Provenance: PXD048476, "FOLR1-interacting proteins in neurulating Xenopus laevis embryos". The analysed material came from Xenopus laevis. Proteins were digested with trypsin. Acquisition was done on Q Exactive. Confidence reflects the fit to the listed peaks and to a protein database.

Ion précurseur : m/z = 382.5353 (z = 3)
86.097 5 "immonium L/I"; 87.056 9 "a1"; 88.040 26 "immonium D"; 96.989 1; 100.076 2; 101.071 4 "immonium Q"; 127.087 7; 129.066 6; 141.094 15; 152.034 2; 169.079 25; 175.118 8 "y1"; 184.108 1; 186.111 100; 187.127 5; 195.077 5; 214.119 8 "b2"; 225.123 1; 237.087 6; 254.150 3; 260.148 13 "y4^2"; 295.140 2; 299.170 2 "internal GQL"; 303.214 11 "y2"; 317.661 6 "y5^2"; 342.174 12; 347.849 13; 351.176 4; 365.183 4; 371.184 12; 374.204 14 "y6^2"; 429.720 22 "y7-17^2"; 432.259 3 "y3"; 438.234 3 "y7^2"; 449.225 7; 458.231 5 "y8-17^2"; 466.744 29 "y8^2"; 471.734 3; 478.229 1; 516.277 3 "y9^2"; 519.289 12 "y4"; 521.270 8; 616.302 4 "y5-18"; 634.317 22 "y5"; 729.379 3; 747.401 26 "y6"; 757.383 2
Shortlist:
1) NVGQLDSEKR: 99%
Mods: none
Chemical formula: C46H80N16O18
Error: +0.4 ppm
Share of listed intensity explained: 48%
Bonds covered: 9 of 9